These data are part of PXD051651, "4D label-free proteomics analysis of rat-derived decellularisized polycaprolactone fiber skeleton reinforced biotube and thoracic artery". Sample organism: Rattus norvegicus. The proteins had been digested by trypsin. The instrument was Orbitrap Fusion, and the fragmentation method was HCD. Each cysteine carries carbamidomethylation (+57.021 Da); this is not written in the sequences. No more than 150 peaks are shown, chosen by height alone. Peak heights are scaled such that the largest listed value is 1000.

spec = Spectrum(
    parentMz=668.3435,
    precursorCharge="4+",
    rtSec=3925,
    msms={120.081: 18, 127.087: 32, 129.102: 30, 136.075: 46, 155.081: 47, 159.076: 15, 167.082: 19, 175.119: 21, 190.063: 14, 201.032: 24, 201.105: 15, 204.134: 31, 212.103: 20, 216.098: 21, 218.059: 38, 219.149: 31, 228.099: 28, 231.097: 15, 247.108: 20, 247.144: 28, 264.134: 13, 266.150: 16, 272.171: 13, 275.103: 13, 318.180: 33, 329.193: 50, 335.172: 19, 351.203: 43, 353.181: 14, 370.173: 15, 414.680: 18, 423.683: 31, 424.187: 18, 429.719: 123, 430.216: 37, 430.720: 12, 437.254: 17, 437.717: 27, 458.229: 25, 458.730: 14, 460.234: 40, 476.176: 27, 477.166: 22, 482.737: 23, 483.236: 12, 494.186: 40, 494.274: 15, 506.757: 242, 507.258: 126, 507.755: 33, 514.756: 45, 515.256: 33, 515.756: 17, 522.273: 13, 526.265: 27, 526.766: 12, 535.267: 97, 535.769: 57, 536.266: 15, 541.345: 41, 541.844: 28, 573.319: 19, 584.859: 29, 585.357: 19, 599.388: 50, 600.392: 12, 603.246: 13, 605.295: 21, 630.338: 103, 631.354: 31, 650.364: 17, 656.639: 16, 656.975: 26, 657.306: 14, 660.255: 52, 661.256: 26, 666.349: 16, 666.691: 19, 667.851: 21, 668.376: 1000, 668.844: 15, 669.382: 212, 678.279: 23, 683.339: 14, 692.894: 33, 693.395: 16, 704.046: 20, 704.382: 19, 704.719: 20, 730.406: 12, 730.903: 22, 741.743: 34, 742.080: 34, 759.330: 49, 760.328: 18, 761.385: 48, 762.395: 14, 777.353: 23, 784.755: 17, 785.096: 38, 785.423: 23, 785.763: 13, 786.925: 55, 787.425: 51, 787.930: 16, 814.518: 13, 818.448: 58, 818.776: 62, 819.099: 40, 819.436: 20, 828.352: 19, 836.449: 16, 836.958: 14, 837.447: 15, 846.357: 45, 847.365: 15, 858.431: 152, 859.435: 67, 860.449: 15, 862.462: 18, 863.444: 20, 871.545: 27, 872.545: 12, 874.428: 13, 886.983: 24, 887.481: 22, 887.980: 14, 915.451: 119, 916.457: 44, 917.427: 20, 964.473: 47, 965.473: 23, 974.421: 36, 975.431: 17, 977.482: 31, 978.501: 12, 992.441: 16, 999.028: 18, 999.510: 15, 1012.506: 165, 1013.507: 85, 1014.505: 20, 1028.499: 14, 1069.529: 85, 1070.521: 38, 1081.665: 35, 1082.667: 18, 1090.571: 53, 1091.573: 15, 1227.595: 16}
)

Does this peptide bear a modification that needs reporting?
Modifications to report: none.

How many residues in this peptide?
25 residues long.

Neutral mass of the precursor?
A neutral mass of 2669.345 Da follows from (m/z − 1.00728) × 4.

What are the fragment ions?
175.119 (y1 +R), 599.388 (y5), 814.518 (y7 +SK), 272.171 (y7+++), 871.545 (y8 +G), 1081.665 (y10 +PL), 541.345 (y10++), 584.859 (y11++ +S), 692.894 (y13++ +SE), 786.925 (y15++ +GM), 836.449 (y16++ +V), 886.983 (y17++ +T), 999.028 (y19++ +SH), 666.349 (y19+++), 704.046 (y20+++ +I), 741.743 (y21+++ +I), 784.755 (y22+++ +E), 818.448 (y23+++ +T), 218.059 (b2 +GC), 190.063 (a2), 541.844 (y10++ isotope), 585.357 (y11++ isotope), 600.392 (y5 isotope), 693.395 (y13++ isotope), 704.382 (y20+++ isotope), 704.719 (y20+++ 2nd isotope), 742.080 (y21+++ isotope), 787.425 (y15++ isotope), 787.930 (y15++ 2nd isotope), 818.776 (y23+++ isotope), 836.958 (y16++ isotope), 872.545 (y8 isotope), 887.481 (y17++ isotope), 887.980 (y17++ 2nd isotope), 1082.667 (y10 isotope)

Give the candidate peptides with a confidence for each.
GCTEIISHTVGMSESPLGSKPTLLR
Certainty: very high, 99%
Next best: none